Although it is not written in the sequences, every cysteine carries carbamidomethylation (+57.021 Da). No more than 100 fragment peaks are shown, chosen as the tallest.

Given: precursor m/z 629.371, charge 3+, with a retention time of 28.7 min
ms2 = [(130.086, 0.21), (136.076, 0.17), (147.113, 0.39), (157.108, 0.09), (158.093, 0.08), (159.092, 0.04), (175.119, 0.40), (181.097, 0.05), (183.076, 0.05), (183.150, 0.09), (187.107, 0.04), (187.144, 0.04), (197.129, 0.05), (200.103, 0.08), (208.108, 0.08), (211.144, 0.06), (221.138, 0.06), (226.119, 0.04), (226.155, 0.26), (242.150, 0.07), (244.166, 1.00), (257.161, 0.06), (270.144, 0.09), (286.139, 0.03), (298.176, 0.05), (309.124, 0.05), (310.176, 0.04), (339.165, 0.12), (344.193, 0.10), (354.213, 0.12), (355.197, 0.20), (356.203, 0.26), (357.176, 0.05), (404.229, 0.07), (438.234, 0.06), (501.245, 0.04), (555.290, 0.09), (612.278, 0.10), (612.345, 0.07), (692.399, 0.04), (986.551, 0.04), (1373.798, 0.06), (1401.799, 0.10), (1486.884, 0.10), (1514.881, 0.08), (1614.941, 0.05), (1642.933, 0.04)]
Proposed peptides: {"AQRPPRPLSPISTIQPK": 0.90}
PTMs: none
Theoretical neutral mass: 1885.0898 Da
Backbone bonds with an ion: 6 of 16
Precursor neutral mass: 1885.091 Da
Order not shown by the fragments: A1-Q2, P4-T13
Peak identities:
mz,ion
130.086,y1-NH3
147.113,y1
183.076,b2-NH3
183.150,int. PL-CO
200.103,b2
211.144,int. PL
226.119,int. QP
226.155,y2-H2O
242.150,int. IQ
244.166,y2
298.176,int. PLS
354.213,y3-H2O
355.197,y3-NH3
356.203,b3
692.399,b13-H2O++
986.551,b9-NH3
1373.798,a13
1401.799,b13
1486.884,a14
1514.881,b14
1614.941,a15
1642.933,b15

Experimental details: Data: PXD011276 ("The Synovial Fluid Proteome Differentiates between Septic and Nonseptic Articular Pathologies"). The sample under study is from Equus caballus. The proteins had been digested by trypsin. Mass spectrometer: Q Exactive.